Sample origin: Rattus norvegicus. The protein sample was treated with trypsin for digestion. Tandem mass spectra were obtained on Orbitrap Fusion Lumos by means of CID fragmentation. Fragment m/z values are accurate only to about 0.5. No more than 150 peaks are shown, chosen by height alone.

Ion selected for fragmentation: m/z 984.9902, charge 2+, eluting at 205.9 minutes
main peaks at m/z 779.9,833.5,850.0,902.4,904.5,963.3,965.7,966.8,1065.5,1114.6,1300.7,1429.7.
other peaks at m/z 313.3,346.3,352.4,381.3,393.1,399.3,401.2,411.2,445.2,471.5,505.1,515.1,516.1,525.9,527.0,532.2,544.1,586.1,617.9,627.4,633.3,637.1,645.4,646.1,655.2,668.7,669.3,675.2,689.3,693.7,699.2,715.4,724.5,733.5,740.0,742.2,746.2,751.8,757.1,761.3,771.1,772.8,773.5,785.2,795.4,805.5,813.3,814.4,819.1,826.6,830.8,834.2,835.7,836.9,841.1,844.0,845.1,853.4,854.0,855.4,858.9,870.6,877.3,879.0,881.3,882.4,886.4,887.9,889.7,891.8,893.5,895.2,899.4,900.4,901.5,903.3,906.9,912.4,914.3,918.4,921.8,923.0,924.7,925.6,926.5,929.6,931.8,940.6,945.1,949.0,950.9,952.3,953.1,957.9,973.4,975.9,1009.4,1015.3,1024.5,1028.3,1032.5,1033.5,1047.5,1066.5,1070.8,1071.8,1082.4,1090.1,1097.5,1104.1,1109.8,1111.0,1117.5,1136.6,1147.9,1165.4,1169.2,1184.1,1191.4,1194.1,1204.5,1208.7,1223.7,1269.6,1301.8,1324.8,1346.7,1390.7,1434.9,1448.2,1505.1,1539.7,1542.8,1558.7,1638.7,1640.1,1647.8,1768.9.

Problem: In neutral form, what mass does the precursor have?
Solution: Result 1967.966 Da; calc: (m/z − 1.00728) × 2.

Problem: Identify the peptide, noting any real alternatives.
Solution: (tmt)-TVSQTSAPIWEESASF - very strong

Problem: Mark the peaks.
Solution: 645.4 b(4)+, 669.3 y(6)+, 805.5 a(6)+, 833.5 b(6)+, 855.4 y(7)+, 886.4 b(7)-H2O+, 904.5 b(7)+, 1047.5 y(9)-H2O+, 1065.5 y(9)+, 1066.5 y(9)+ iso1, 1114.6 b(9)+, 1136.6 y(10)+, 1223.7 y(11)+, 1300.7 b(10)+, 1301.8 b(10)+ iso1, 1429.7 b(11)+, 1539.7 y(14)+, 1558.7 b(12)+

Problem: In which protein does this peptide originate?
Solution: Extended synaptotagmin-1 (Esyt1, Q9Z1X1), residues 825 to 840.

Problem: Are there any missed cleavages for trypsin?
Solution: Count: 0.

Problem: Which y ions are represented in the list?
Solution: y6, y7, y9, y10, y11 and y14.

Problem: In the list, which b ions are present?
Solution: b4, b6, b7, b9, b10, b11 and b12.